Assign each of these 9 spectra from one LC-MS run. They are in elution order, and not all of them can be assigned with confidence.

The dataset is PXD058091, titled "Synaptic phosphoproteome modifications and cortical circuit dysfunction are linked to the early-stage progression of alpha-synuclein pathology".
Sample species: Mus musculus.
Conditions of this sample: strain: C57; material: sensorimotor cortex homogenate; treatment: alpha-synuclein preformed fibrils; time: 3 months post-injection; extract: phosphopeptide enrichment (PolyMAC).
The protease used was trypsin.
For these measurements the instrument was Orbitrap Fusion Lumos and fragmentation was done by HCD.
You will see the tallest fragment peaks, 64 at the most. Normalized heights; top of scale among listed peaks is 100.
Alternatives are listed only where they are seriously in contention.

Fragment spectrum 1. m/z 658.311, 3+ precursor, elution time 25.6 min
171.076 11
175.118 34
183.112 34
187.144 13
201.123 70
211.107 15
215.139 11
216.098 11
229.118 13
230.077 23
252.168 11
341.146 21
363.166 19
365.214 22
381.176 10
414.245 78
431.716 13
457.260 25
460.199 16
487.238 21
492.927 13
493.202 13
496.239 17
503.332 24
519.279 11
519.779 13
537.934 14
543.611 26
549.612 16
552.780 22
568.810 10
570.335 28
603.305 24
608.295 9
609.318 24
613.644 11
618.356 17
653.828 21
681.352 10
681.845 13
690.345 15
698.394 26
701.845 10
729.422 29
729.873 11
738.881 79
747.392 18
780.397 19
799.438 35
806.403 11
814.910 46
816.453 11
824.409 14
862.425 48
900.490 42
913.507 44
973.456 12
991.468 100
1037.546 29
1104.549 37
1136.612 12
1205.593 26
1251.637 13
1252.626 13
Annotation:
y1: 175.12
y4: 414.25
y6: 570.34
y7: 698.39
y8: 799.44
y9: 900.49
y10: 1037.55
y10^2+: 519.28
y11: 1136.61
y11^2+: 568.81
y12: 1251.64
y14^2+: 738.88
b2: 229.12
y13-H2O^2+: 681.35
y13-NH3^2+: 681.85
y14-H2O^2+: 729.87
y15-H3PO4^2+: 780.40
b2-H2O: 211.11
b5-H3PO4: 496.24
a2: 201.12
int(PQD): 341.15
y10^2+ isotope: 519.78
Call: EVST[Phospho]PQDVHTTQGVPAAR
How sure: fairly confident, 95%
Calculated monoisotopic mass: 1971.9051 Da
Explained intensity: 40%
From protein: Intermembrane lipid transfer protein VPS13C (Vps13c, Q8BX70)
Position in protein: 1394-1411
Protein's organism: Mus musculus

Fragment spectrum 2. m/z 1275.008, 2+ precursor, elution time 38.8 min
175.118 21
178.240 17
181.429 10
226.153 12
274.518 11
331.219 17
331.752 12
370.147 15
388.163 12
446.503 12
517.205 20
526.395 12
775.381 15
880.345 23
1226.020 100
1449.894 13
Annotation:
y1: 175.12
y2: 331.22
b3: 388.16
b4: 517.21
b7: 880.35
y6-H3PO4: 775.38
b3-H2O: 370.15
prec-H3PO4^2+: 1226.02
Call: SYHEAYEPDYGGGYSPS[Phospho]YDRR
How sure: tentative, 40%
Lower-ranked matches: SYHEAYEPDYGGGYS[Phospho]PSYDRR - tentative, 40%; SYHEAYEPDY[Phospho]GGGYSPSYDRR - doubtful, 5%
From protein: Tight junction protein 2 (Tjp2, Q9Z0U1)
Position in protein: 225-245
Protein's organism: Mus musculus

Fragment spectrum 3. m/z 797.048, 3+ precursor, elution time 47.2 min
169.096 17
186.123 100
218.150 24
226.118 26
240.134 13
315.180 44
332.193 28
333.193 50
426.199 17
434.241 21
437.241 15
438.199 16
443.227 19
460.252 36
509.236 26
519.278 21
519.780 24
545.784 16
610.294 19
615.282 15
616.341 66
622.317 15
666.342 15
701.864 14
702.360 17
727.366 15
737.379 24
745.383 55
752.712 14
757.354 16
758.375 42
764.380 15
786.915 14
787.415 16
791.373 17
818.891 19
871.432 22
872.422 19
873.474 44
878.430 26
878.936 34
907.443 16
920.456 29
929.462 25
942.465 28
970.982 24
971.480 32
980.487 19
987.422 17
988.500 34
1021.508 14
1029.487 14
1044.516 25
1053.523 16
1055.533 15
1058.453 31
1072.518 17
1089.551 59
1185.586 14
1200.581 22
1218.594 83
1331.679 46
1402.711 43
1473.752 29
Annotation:
y2: 218.15
y3: 332.19
y4: 460.25
y6: 616.34
y7: 745.38
y8: 873.47
y8^2+: 437.24
y9: 988.50
y10: 1089.55
y11: 1218.59
y12: 1331.68
y12^2+: 666.34
y13: 1402.71
y13^2+: 701.86
y14: 1473.75
y14^2+: 737.38
y15^2+: 786.92
b2: 186.12
b3: 333.19
b4: 434.24
b9: 987.42
b10: 1058.45
y4-NH3: 443.23
y7-H2O: 727.37
y9-NH3: 971.48
y10-NH3: 1072.52
y11-H2O: 1200.58
y17-H3PO4^2+: 878.94
y18-H3PO4^2+: 929.46
y20-H3PO4^2+: 1053.52
b2-NH3: 169.10
b3-H2O: 315.18
b19-H3PO4^2+: 980.49
prec-H3PO4^3+: 764.38
prec-NH3^3+: 791.37
y13^2+ isotope: 702.36
y15^2+ isotope: 787.42
Call: GKFTTS[Phospho]DVAAIETDKEGVQNAK
How sure: fairly confident, 95%
Lower-ranked matches: GKFTT[Phospho]SDVAAIETDKEGVQNAK - doubtful, 5%
Calculated monoisotopic mass: 2388.1210 Da
Explained intensity: 68%
From protein: Hexokinase-1 (Hk1, P17710)
Position in protein: 388-409
Protein's organism: Mus musculus

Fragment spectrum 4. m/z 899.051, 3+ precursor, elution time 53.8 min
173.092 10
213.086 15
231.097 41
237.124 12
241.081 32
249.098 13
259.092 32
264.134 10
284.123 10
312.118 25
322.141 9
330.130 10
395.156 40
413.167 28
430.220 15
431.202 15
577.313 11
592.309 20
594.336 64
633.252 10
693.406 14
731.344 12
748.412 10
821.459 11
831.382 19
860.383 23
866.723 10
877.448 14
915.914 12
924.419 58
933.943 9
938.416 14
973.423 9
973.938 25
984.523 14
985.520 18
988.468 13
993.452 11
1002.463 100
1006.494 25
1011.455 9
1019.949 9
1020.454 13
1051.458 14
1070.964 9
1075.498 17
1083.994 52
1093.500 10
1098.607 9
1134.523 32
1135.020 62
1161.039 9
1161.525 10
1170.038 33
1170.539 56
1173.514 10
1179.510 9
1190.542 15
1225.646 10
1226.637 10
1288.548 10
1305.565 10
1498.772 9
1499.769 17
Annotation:
y6: 592.31
y7: 748.41
y8: 877.45
y9: 1006.49
y18^2+: 1051.46
b2: 259.09
b3: 330.13
y8-H2O^2+: 430.22
y11-H3PO4: 1190.54
y12-H3PO4: 1305.57
y13-H3PO4^2+: 731.34
y15-H3PO4^2+: 831.38
y16-H3PO4^2+: 924.42
y18-H3PO4^2+: 1002.46
y19-H3PO4^2+: 1083.99
y20-H3PO4^2+: 1134.52
y21-H3PO4^2+: 1170.04
b2-H2O: 241.08
b3-H2O: 312.12
b4-H2O: 413.17
b6-H2O: 633.25
a2: 231.10
int(AT): 173.09
int(TYG): 322.14
y20-H3PO4^2+ isotope: 1135.02
y21-H3PO4^2+ isotope: 1170.54
Call: EEATYGVWAERDS[Phospho]DEERPSFGGK
How sure: confident, 99%
Calculated monoisotopic mass: 2694.1235 Da
Explained intensity: 58%
From protein: Tuftelin-interacting protein 11 (Tfip11, Q9ERA6)
Position in protein: 48-70
Protein's organism: Mus musculus

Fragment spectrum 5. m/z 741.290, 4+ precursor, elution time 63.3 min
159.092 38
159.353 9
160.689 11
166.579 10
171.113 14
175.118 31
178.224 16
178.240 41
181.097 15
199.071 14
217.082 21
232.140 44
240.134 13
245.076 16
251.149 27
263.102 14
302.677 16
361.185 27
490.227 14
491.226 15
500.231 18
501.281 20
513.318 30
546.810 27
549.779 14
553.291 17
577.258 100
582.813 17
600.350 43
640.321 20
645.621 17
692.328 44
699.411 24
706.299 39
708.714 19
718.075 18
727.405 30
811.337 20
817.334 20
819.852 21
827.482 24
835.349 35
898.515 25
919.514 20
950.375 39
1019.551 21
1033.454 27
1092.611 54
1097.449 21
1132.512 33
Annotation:
y1: 175.12
y2: 232.14
y3: 361.19
y3^2+: 181.10
y4: 490.23
y5: 577.26
y6: 706.30
y7: 835.35
y8: 950.38
y9: 1097.45
b2: 251.15
y7-H2O: 817.33
b14-H3PO4^2+: 819.85
imm W: 159.09
Call: LHKTEDGGWEWS[Phospho]DDEFDEESEEGR
How sure: tentative, 50%
Lower-ranked matches: LHKT[Phospho]EDGGWEWSDDEFDEESEEGR - tentative, 40%

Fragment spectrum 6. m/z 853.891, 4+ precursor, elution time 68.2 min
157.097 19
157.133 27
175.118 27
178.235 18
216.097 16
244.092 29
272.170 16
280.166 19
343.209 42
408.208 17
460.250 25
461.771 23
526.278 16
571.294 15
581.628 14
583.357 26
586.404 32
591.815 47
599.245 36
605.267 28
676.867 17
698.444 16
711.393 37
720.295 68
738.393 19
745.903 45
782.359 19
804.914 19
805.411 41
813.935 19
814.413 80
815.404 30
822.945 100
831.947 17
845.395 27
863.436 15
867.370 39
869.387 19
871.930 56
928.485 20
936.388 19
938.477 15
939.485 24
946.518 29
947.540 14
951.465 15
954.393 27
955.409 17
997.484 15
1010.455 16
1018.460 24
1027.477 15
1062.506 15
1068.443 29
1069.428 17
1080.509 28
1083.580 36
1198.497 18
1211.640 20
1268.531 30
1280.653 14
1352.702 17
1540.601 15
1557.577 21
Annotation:
y1: 175.12
y5: 586.40
y9: 946.52
y10: 1083.58
y11: 1211.64
y13^2+: 711.39
y16^2+: 871.93
y16^3+: 581.63
y17^2+: 928.49
b5: 605.27
b6: 720.30
b7: 867.37
b8: 954.39
b9: 1068.44
b10^2+: 599.25
b11: 1268.53
y14-H3PO4^2+: 745.90
y15-H2O^2+: 814.41
y16-H3PO4^2+: 822.95
y16-NH3^2+: 863.44
b8-H2O: 936.39
b14-NH3: 1540.60
int(NE-CO): 216.10
int(NE): 244.09
Call: REDGFDFSNEADSSIPGS[Phospho]PIQHGSTDLGIKR
How sure: confident, 99%
Calculated monoisotopic mass: 3411.5369 Da
Explained intensity: 50%
From protein: Isoform 2 of Hyccin 2 (Hycc2, Q8C729-2)
Position in protein: 329-359
Protein's organism: Mus musculus

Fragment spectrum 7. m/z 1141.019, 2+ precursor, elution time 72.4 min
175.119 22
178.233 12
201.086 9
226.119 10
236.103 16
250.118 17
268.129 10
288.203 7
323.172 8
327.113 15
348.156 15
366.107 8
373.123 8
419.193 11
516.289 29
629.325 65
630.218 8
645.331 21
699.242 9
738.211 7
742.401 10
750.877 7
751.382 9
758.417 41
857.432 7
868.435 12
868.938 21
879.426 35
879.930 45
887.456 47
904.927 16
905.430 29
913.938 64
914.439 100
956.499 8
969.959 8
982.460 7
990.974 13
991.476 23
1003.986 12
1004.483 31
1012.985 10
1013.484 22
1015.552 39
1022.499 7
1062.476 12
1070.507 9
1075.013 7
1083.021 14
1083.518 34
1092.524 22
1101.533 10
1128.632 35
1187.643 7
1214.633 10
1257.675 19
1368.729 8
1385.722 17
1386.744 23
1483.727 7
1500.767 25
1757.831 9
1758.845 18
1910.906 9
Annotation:
y1: 175.12
y2: 288.20
y4: 516.29
y5: 645.33
y6: 758.42
y7: 887.46
y8: 1015.55
y9: 1128.63
y10: 1257.68
y11: 1385.72
y12: 1500.77
y12^2+: 750.88
y14: 1757.83
y14^2+: 879.43
y11-NH3: 1368.73
y12-NH3: 1483.73
y15-H3PO4^2+: 913.94
y17-H3PO4^2+: 1012.99
int(PTS[Phospho]): 366.11
int(PC[Carbamidomethyl]DQE): 630.22
int(PTS[Phospho]PC[Carbamidomethyl]D): 738.21
y12^2+ isotope: 751.38
y14^2+ isotope: 879.93
y15-H3PO4^2+ isotope: 914.44
y17-H3PO4^2+ isotope: 1013.48
y14 isotope: 1758.85
Call: SAPTS[Phospho]PC[Carbamidomethyl]DQELKELENNIR
How sure: fairly confident, 90%
Calculated monoisotopic mass: 2280.0093 Da
Explained intensity: 54%
From protein: Protein kinase C epsilon type (Prkce, P16054)
Position in protein: 346-364
Protein's organism: Mus musculus

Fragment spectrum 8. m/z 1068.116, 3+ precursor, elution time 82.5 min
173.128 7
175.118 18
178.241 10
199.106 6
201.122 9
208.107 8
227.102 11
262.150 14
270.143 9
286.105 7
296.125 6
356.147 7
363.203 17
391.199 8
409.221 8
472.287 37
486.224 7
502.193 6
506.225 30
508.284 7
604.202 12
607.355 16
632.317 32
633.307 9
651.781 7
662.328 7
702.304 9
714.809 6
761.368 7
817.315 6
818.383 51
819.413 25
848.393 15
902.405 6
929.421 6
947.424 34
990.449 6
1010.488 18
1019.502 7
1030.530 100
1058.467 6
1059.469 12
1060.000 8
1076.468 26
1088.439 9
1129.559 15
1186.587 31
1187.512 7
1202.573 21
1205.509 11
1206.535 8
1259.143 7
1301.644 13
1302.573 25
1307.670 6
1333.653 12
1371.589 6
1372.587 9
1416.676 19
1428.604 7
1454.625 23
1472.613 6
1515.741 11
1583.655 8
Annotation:
y1: 175.12
y2: 262.15
y4: 472.29
y5: 632.32
y7: 818.38
y8: 947.42
y9: 1076.47
y10: 1205.51
y11: 1302.57
y11^2+: 651.78
b2: 201.12
y8-H2O: 929.42
y12-H3PO4: 1371.59
b3-H2O: 270.14
b13-H2O: 1372.59
a2: 173.13
int(PEE): 356.15
Call: ISSESFSSLSSDYLETS[Phospho]PEEEGEC[Carbamidomethyl]PLSR
How sure: tentative, 55%
Lower-ranked matches: ISS[Phospho]ESFSSLSSDYLETSPEEEGEC[Carbamidomethyl]PLSR - doubtful, 5%; ISSES[Phospho]FSSLSSDYLETSPEEEGEC[Carbamidomethyl]PLSR - doubtful, 5%; ISSESFS[Phospho]SLSSDYLETSPEEEGEC[Carbamidomethyl]PLSR - doubtful, 5%

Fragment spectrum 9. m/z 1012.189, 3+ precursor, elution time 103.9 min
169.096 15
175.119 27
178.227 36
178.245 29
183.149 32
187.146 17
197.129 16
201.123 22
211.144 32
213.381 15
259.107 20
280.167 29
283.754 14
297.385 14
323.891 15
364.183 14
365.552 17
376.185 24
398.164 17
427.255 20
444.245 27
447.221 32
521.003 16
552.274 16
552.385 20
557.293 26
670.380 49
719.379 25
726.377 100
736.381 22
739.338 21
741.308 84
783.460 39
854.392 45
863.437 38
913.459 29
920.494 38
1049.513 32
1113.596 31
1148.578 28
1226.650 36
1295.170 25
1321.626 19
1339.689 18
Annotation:
y1: 175.12
y7: 719.38
y9: 913.46
y11: 1113.60
y11^2+: 557.29
y12: 1226.65
y13^2+: 670.38
b3: 376.19
b4: 447.22
b6: 739.34
b2-H2O: 259.11
Call: [Acetyl]-SFVAYEELIKEGDTAILSLGHGSMVAVR
How sure: fairly confident, 90%
Calculated monoisotopic mass: 3033.5481 Da
Explained intensity: 26%
From protein: tRNA (adenine(58)-N(1))-methyltransferase catalytic subunit TRMT61A (Trmt61a, Q80XC2)
Position in protein: 2-29
Protein's organism: Mus musculus